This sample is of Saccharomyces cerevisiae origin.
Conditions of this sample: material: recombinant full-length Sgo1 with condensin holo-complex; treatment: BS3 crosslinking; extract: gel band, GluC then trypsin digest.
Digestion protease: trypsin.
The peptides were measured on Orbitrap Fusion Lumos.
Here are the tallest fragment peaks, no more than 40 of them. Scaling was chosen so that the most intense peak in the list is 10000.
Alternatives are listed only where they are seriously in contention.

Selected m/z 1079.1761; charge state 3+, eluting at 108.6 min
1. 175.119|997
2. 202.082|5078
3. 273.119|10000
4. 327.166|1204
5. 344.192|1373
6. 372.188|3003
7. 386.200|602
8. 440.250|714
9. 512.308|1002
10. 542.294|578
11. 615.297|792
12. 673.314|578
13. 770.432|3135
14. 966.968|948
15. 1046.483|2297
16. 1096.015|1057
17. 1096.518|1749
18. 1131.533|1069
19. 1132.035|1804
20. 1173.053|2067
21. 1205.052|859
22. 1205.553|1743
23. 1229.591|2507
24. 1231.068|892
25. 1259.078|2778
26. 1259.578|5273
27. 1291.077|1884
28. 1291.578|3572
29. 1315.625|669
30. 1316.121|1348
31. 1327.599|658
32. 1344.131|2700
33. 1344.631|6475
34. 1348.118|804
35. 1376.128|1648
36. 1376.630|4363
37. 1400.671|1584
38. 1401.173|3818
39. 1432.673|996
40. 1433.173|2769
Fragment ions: {"175.119": "y1", "202.082": "b2", "273.119": "b3", "344.192": "a4", "372.188": "b4", "542.294": "b6", "615.297": "y9++", "770.432": "y5", "1046.483": "y16++", "1096.015": "y17++", "1096.518": "y17++ 13C", "1131.533": "y18++", "1132.035": "y18++ 13C", "1173.053": "y19-CH4SO++", "1205.052": "y19++", "1205.553": "y19++ 13C", "1229.591": "y9", "1259.078": "y21-CH4SO++", "1259.578": "y21-CH4SO++ 13C", "1291.077": "y21++", "1291.578": "y21++ 13C", "1327.599": "y10-NH3", "1344.131": "y23-CH4SO++", "1344.631": "y23-CH4SO++ 13C", "1376.128": "y23++", "1376.630": "y23++ 13C", "1400.671": "y24-CH4SO++", "1401.173": "y24-CH4SO++ 13C", "1432.673": "y24++", "1433.173": "y24++ 13C"}
What it could be:
1) SNAVLGLGDM(ox)AVC(cam)FNNLVDENTDYLYRR (confidence 99%)
Mods: oxidation on M10 and carbamidomethylation on C13 | Molecular formula: C138H215N39O47S2 | Theoretical neutral mass: 3234.5074 Da | Precursor error: -0.3 ppm | Bonds covered: 13 of 27 | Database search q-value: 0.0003 | Taxon: Saccharomyces cerevisiae | Order not shown by the fragments: S1-N2, G8-D9, C13-D19, E20-D23, Y24-R27